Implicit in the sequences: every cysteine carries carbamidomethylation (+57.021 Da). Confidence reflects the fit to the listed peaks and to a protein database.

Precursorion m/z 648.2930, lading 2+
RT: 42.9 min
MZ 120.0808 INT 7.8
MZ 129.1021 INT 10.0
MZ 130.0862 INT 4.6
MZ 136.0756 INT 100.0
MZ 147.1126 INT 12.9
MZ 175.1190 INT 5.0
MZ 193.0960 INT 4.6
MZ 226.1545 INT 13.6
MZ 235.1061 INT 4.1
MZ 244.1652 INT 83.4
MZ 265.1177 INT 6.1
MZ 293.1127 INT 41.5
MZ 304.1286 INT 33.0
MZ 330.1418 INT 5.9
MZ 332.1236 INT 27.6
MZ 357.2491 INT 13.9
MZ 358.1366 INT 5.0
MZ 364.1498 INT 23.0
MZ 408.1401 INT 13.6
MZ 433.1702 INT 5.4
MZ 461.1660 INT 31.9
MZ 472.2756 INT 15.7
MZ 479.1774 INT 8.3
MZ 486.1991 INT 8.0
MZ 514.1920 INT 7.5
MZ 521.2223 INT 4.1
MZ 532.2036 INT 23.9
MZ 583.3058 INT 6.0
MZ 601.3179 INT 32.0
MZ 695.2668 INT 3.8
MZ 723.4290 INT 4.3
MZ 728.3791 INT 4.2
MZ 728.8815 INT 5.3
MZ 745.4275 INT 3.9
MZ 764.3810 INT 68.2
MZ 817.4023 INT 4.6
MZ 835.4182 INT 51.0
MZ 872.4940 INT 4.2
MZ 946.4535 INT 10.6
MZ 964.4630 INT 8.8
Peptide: [Gln->pyro-Glu]-QGYEAYEDLPK - firm
Theoretical neutral mass: 1294.5717 Da | Precursor mass error: -0.2 ppm | Share of listed intensity explained: 92% | Cleavages seen: 8 of 10 | Protein match: Arf-GAP with dual PH domain-containing protein 2 (ADAP2, Q9NPF8) | Protein's organism: Homo sapiens | Observed mass: 1294.571 Da | Order not shown by the fragments: Q1-Y3
Interpreted peaks: {"y1-H2O": 129.1021, "y1-NH3": 130.0862, "imm. Y": 136.0756, "y1": 147.1126, "y2-H2O": 226.1545, "internal AY": 235.1061, "y2": 244.1652, "internal YE-CO": 265.1177, "internal YE": 293.1127, "a3": 304.1286, "b3": 332.1236, "y3": 357.2491, "internal YEA": 364.1498, "internal YED": 408.1401, "a4": 433.1702, "b4": 461.1660, "y4": 472.2756, "internal AYED": 479.1774, "b5-H2O": 514.1920, "internal YEDL": 521.2223, "b5": 532.2036, "y5-H2O": 583.3058, "y5": 601.3179, "b6": 695.2668, "y6": 764.3810, "y7-H2O": 817.4023, "y7": 835.4182, "y8-H2O": 946.4535, "y8": 964.4630}

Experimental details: The sample derives from Homo sapiens. Fragmented using HCD.